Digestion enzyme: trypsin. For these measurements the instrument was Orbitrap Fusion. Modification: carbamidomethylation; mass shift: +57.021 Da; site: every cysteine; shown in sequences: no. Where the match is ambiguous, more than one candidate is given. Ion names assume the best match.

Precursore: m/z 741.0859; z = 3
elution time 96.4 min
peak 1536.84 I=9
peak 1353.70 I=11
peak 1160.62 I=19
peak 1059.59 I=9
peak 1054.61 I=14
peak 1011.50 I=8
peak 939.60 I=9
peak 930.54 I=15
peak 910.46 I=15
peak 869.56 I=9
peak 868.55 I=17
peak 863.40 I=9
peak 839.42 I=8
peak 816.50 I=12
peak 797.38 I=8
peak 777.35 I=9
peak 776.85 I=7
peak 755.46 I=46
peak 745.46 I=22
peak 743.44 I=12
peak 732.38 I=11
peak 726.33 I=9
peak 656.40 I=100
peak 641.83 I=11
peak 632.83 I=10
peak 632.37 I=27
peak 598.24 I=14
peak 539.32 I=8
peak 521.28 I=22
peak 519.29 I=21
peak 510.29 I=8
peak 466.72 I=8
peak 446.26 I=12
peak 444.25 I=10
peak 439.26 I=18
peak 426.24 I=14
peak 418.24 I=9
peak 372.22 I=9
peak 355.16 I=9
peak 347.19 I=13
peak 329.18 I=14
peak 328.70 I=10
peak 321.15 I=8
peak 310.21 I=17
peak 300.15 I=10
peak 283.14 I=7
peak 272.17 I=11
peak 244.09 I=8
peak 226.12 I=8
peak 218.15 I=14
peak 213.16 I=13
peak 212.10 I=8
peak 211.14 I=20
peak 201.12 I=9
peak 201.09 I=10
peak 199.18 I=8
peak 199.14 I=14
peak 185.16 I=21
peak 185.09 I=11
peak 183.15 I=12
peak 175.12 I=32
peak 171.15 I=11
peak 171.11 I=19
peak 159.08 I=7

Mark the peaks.
* 218.15 = y2
* 347.19 = y3
* 446.26 = y4
* 656.40 = y6
* 328.70 = y6++
* 755.46 = y7
* 868.55 = y8
* 1054.61 = y10
* 1536.84 = y16
* 171.11 = b2
* 444.25 = b5
* 641.83 = b14++
* 1353.70 = b15
* 201.12 = y2-NH3
* 329.18 = y3-H2O
* 426.24 = b5-H2O
* 539.32 = b6-H2O
* 632.83 = b14-H2O++
* 159.08 = internal GT
* 183.15 = internal PL-CO
* 185.16 = internal IV-CO
* 201.09 = internal AE
* 211.14 = internal PL
* 213.16 = internal IV
* 226.12 = internal PGA
* 244.09 = internal GAD
* 300.15 = internal DAI
* 310.21 = internal IVP
* 355.16 = internal PGAE
* 439.26 = internal PLVE
* 510.29 = internal PLVEA

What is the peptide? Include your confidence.
- LGTTALKPGAEGADAIVPLVEAK | 0.99

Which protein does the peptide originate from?
Valine--tRNA ligase (valS, Q5LP30, Ruegeria pomeroyi), residues 410 to 432.

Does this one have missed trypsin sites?
None were missed.

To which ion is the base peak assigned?
m/z 656.40 corresponds to y6, i.e. the last 6 residues (PLVEAK), charge 1+.

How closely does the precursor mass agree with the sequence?
The calculated value is m/z 741.0861, and the resulting error is -0.3 ppm.